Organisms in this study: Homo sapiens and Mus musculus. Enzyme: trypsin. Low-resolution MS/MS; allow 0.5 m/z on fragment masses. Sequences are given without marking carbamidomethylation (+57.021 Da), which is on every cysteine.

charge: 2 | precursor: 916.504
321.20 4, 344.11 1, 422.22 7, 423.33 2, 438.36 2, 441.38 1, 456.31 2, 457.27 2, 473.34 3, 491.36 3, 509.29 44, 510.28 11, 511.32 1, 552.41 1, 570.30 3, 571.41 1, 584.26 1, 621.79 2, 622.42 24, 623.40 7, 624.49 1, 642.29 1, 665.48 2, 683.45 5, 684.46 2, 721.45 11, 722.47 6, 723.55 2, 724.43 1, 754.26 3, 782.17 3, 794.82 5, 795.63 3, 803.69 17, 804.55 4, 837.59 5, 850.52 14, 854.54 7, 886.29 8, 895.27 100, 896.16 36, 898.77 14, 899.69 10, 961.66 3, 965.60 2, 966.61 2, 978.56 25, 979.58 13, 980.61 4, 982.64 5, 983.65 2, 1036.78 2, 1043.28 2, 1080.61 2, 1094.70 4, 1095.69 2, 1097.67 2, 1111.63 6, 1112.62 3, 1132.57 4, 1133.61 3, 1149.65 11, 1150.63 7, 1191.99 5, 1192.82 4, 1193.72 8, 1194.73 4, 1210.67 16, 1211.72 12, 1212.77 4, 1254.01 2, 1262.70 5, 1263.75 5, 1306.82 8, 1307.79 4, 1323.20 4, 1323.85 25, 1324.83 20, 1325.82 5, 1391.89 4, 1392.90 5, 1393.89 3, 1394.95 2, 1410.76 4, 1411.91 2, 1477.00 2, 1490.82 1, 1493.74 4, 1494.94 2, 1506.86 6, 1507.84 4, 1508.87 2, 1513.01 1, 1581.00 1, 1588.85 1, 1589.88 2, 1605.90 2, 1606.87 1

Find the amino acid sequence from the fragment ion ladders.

From precursor m/z 916.504 and charge 2+, the neutral mass comes to 1830.993 Da.

y series, read from the C-terminus, beginning at water plus a proton (19.018):
y 321.20: +302.18 = a gap, left open
y 422.22: +101.02 = T
y 509.29: +87.07 = S
y 622.42: +113.13 = L/I
y 721.45: +99.03 = V
y 850.52: +129.07 = E
y 978.56: +128.04 = K/Q
y 1149.65: +171.09 = a gap consistent with G + N
y 1262.70: +113.05 = L/I
y 1391.89: +129.19 = E
y 1506.86: +114.97 = D
MH+ exceeds the last y ion by 325.14, corresponding to a gap, left open

Beginning at a proton (1.007), read the b ions from the N-terminus:
b 570.30: +569.29 = a gap, left open
b 683.45: +113.15 = L/I
b 854.54: +171.09 = a gap consistent with G + N
b 982.64: +128.10 = K/Q
b 1111.63: +128.99 = E
b 1210.67: +99.04 = V
b 1323.85: +113.18 = L/I
b 1410.76: +86.91 = S

From these steps alone: <gap 325.14>DEL<gap 171.09>(K/Q)EVLST<gap 302.18>. I and L are not distinguished.

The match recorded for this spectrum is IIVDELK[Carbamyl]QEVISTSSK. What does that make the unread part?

The gap of 325.14 is IIV, calculated 325.237.
The gap of 171.09 is K[Carbamyl], calculated 171.101.
The gap of 302.18 is SSK, calculated 302.159.
Whole peptide: calculated 1830.994 Da, measured 1830.993.

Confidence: highly likely, 90%
Fragment ions: 321.20 = y3 +SSK, 422.22 = y4 +T, 509.29 = y5 +S, 622.42 = y6 +I, 721.45 = y7 +V, 850.52 = y8 +E, 978.56 = y9 +Q, 1149.65 = y10 +K[Carbamyl], 1262.70 = y11 +L, 1391.89 = y12 +E, 1506.86 = y13 +D, 803.69 = y14++ +V, 570.30 = b5, 683.45 = b6 +L, 854.54 = b7 +K[Carbamyl], 982.64 = b8 +Q, 1111.63 = b9 +E, 1210.67 = b10 +V, 1323.85 = b11 +I, 1410.76 = b12 +S, 491.36 = y5-H2O, 1132.57 = y10-NH3, 837.59 = b7-NH3, 965.60 = b8-NH3, 1094.70 = b9-NH3, 1193.72 = b10-NH3, 1306.82 = b11-NH3, 1392.90 = b12-H2O, 510.28 = y5 isotope, 571.41 = b5 isotope, 623.40 = y6 isotope, 684.46 = b6 isotope, 722.47 = y7 isotope, 979.58 = y9 isotope, 983.65 = b8 isotope, 1095.69 = b9-NH3 isotope, 1112.62 = b9 isotope, 1133.61 = y10-NH3 isotope, 1150.63 = y10 isotope, 1194.73 = b10-NH3 isotope, 1211.72 = b10 isotope, 1263.75 = y11 isotope, 1307.79 = b11-NH3 isotope, 1324.83 = b11 isotope, 1411.91 = b12 isotope, 1507.84 = y13 isotope